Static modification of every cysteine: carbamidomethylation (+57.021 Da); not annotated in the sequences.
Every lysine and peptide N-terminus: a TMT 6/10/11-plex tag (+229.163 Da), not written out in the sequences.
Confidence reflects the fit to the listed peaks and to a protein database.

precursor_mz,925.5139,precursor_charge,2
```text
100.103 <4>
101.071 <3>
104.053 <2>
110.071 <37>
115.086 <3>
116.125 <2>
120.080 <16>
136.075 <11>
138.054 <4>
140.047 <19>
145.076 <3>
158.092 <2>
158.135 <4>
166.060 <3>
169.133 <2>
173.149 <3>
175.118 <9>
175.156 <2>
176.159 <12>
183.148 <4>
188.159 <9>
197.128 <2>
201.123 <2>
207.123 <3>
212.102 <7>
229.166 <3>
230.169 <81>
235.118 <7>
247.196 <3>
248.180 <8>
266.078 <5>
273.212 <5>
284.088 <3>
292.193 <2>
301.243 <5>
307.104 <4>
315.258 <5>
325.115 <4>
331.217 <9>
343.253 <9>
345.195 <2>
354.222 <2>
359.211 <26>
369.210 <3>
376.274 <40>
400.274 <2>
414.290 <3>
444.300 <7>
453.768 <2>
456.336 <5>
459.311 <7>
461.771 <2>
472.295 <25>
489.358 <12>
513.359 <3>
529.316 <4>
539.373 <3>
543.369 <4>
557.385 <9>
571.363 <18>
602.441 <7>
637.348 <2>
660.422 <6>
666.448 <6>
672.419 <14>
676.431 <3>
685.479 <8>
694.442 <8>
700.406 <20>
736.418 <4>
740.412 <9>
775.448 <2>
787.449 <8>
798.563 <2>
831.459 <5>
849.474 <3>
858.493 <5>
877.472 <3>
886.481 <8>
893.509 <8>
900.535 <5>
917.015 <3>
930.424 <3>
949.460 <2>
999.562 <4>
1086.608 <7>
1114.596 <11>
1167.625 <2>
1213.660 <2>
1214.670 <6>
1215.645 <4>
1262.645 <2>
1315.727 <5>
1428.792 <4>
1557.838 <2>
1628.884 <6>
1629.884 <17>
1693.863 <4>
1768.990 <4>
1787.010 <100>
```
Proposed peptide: ELVEWIDVNM[Oxidation]K
How sure: 99%
Also possible: nothing close
Mods: oxidation on M10 | Formula: C78[13C]8H138N16[15N]2O24S | Precursor mass error: +3.9 ppm | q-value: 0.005 | From protein: Reticulocalbin-3 (NEMVEDRAFT_v1g138173, A7SYP9) | Position in protein: 47-57
Peak labels: M immonium = 104.05, tag ion = 230.17, a1 = 331.22, b1 = 359.21, y1 = 376.27, a2 = 444.30, y2-CH4SO = 459.31, b2 = 472.30, a3 = 543.37, b3 = 571.36, y3 = 637.35, y4-CH4SO = 672.42, b4 = 700.41, y4 = 736.42, y5-CH4SO = 787.45, a5 = 858.49, b5 = 886.48, p-CH4SO 2+ = 893.51, y6-CH4SO = 900.54, b6 = 999.56, y7-CH4SO = 1086.61, b7 = 1114.60, b8 = 1213.66, y8-CH4SO = 1215.65

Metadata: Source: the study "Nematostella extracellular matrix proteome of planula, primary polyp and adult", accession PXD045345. The material is from Nematostella vectensis. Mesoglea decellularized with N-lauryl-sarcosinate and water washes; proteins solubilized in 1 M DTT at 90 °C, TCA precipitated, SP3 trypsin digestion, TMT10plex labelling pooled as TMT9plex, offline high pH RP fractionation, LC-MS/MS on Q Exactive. Recorded for this sample: material: decellularized mesoglea (extracellular matrix). The digestion used trypsin. Measurements were performed with Q Exactive as the instrument.